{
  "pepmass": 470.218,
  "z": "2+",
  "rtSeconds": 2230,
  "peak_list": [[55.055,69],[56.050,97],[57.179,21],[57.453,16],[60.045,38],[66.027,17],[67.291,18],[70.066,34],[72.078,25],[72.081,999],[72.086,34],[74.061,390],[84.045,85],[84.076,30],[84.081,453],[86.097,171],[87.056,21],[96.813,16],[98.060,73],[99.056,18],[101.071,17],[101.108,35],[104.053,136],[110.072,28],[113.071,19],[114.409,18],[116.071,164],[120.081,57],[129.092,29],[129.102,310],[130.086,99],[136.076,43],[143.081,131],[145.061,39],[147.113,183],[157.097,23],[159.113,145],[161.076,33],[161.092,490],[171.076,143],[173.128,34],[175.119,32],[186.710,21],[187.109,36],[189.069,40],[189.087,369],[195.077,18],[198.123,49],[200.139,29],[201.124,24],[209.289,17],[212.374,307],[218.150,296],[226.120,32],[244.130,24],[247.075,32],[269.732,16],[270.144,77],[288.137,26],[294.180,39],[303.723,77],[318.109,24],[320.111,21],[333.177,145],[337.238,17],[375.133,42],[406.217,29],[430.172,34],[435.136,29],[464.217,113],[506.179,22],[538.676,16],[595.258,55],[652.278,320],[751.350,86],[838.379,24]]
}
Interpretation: TSVGMMDAK (prob. 0.99)
Calculated mass: 938.4201 Da
Intensity explained: 72%
Bond coverage: 8 of 8
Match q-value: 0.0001
From protein: Elongation factor Ts (tsf, A0A3F3GZQ5)
Precursor neutral mass: 938.421 Da
Assignments:
147.113  y1
218.150  y2
333.177  y3
464.217  y4
595.258  y5
652.278  y6
751.350  y7
838.379  y8
189.087  b2
129.102  y1-H2O
130.086  y1-NH3
200.139  y2-H2O
201.124  y2-NH3
171.076  b2-H2O
270.144  b3-H2O
74.061  a1
161.092  a2
157.097  internal VG
159.113  internal SV-CO
161.076  internal GM-CO
187.109  internal SV
189.069  internal GM
226.120  internal SVG-H2O
244.130  internal SVG
247.075  internal MD
288.137  internal VGM
318.109  internal MDA
320.111  internal GMM
435.136  internal GMMD
60.045  imm(S)
72.081  imm(V)
84.081  imm(K-NH3)
101.108  imm(K)
104.053  imm(M)

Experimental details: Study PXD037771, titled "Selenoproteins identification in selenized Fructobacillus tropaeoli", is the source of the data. Biological source: Fructobacillus tropaeoli. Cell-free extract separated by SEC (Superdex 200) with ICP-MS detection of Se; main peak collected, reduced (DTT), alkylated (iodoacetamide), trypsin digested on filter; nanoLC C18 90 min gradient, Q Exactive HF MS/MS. Conditions of this sample: strain: CRL 2034; material: cell-free extract; medium: MRSf; time: 24 h growth; extract: size-exclusion chromatography selenium peak fraction, trypsin digest. The digesting enzyme was trypsin. Spectra from Q Exactive HF, fragmentation method HCD.